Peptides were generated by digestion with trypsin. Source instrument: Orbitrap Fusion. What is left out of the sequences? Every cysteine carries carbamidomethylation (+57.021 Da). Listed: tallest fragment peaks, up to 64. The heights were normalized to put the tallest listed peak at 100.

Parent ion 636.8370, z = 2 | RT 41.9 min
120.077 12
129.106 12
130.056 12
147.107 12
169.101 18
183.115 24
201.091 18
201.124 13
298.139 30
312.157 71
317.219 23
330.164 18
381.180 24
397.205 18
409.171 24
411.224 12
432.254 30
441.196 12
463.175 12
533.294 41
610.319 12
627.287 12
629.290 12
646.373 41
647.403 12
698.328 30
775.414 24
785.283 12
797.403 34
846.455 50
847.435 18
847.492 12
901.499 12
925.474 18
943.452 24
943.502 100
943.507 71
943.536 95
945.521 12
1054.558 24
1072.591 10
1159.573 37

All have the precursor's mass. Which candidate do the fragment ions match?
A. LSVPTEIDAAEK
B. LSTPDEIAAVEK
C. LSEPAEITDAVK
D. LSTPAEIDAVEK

C. Matching b and y ions: 2 for A, 2 for B, 10 for C and 2 for D.

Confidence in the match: high
Explained peaks: 317.22 (y3), 533.29 (y5), 646.37 (y6), 775.41 (y7), 846.46 (y8), 943.51 (y9), 1159.57 (y11), 201.12 (b2), 330.16 (b3), 627.29 (b6), 1054.56 (y10-H2O), 183.12 (b2-H2O), 312.16 (b3-H2O), 298.14 (int EPA), 411.22 (int PAEI)